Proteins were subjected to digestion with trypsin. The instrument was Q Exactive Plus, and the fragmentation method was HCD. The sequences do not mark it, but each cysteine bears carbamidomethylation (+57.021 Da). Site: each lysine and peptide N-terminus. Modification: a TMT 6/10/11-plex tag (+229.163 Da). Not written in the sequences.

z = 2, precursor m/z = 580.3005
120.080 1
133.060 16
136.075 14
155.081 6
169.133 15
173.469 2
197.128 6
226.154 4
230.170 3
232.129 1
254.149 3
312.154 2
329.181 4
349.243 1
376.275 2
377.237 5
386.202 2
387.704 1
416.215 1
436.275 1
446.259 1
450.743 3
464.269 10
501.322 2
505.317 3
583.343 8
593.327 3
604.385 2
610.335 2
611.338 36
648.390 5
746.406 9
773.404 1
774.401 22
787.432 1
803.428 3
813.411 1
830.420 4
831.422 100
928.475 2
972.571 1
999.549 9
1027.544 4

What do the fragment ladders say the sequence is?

Precursor m/z 580.3005 at 2+ works out to 1158.586 Da neutral mass.

y series read C-terminus first; origin at water plus a proton (19.018):
y1 133.060: +114.042 = N
y2 232.129: +99.069 = V
y3 329.181: +97.052 = P
y4 386.202: +57.021 = G
MH+ - last y ion: 773.39 = a stretch of undetermined residues

b series, N-terminal residue first, counted from a proton (1.007):
b1 377.237: +376.230 = F with the terminal +229.16
b2 464.269: +87.032 = S
b3 611.338: +147.069 = F
b4 774.401: +163.063 = Y
b5 831.422: +57.021 = G
b6 928.475: +97.053 = P
b7 1027.544: +99.069 = V
From the last b ion to the whole peptide (MH+ - H2O): 114.04 = N

The match is the peptide FSFYGPVN. Its calculated mass is 1158.591 Da.

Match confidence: almost certain, 99%
Ion assignments: 120.08 [immonium F] | 133.06 [y1] | 136.08 [immonium Y] | 155.08 [GP internal] | 169.13 [PV-CO internal] | 197.13 [PV internal] | 230.17 [intact tag] | 232.13 [y2] | 254.15 [GPV internal] | 312.15 [y3-NH3] | 329.18 [y3] | 349.24 [a1] | 377.24 [b1] | 386.20 [y4] | 436.28 [a2] | 446.26 [b2-H2O] | 464.27 [b2] | 583.34 [a3] | 593.33 [b3-H2O] | 611.34 [b3] | 746.41 [a4] | 774.40 [b4] | 803.43 [a5] | 813.41 [b5-H2O] | 831.42 [b5] | 928.48 [b6] | 999.55 [a7] | 1027.54 [b7]